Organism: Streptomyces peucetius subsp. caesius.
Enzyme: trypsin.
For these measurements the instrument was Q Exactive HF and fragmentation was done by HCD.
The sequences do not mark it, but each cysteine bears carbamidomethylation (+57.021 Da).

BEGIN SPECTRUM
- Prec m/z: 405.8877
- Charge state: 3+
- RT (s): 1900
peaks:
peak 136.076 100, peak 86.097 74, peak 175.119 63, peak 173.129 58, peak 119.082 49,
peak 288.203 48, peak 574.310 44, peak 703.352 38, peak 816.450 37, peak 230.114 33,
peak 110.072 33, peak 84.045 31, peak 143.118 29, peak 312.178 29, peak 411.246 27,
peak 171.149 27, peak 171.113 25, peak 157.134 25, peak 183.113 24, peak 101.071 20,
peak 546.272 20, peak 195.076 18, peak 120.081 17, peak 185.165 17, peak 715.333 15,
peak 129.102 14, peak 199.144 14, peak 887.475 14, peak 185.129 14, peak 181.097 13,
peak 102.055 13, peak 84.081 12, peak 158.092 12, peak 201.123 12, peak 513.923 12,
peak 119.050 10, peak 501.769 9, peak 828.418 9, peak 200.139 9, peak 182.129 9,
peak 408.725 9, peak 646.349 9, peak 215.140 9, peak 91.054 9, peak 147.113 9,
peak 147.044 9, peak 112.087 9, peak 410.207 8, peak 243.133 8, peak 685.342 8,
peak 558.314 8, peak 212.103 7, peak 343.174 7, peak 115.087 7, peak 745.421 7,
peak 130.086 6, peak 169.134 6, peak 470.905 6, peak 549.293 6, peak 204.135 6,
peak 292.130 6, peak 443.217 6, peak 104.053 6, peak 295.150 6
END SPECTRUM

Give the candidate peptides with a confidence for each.
  TQVALEYVHR: very strong, 99%

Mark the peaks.
immonium E-H2O 84.05
immonium L/I 86.10
immonium Q 101.07
immonium E 102.06
immonium H 110.07
immonium R-NH3 112.09
immonium Y 136.08
int VA-CO 143.12
int AL-CO 157.13
y1-NH3 158.09
int VA 171.11
y1 175.12
int AL 185.13
b2-H2O 212.10
int LE-CO 215.14
b2 230.11
int LE 243.13
y2-NH3 295.15
y2 312.18
y5-H2O^2 343.17
y6^2 408.73
y3 411.25
y9-NH3^2 549.29
y4 574.31
y5-H2O 685.34
y5 703.35
y7 887.48

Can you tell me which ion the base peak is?
The ion immonium Y gives the peak at m/z 136.076; it corresponds to the immonium ion of tyrosine.